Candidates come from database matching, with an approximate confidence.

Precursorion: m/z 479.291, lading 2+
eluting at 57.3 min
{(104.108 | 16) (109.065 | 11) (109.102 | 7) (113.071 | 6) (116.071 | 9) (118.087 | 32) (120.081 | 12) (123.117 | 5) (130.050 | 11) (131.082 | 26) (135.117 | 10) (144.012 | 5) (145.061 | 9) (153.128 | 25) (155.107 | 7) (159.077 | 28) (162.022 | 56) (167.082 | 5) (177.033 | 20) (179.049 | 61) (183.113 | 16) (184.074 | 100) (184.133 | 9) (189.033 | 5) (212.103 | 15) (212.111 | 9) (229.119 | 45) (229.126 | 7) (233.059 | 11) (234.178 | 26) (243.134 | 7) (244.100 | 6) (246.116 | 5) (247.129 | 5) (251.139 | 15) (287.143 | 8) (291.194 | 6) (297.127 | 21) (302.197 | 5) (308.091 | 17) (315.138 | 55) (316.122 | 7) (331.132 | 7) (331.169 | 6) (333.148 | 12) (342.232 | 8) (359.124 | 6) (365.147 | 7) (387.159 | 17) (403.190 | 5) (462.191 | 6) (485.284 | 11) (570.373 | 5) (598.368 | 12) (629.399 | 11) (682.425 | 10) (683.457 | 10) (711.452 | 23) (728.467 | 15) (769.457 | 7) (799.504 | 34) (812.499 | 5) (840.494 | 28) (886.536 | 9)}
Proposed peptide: ASAVRILEV, firm
PTMs: none
Formula: C42H76N12O13
Calculated mass: 956.5655 Da
Share of listed intensity explained: 31%
Cleavages seen: 8 of 8
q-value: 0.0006
Protein match: Cytochrome c oxidase subunit 5A, mitochondrial (Cox5a, P12787)
Organism: Mus musculus
Order taken from the database: none
Interpreted peaks: 118.087 y1, 131.082 a2, 159.077 b2, 212.103 b3-H2O, 229.119 y2-H2O, 247.129 y2, 485.284 b5, 570.373 a6, 598.368 b6, 629.399 y5, 683.457 a7, 711.452 b7, 728.467 y6, 799.504 y7, 812.499 a8, 840.494 b8, 886.536 y8

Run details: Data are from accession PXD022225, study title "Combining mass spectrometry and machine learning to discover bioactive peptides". The origin of the sample is Mus musculus. Digestion protocol: none (no protease). MS/MS fragmentation: HCD.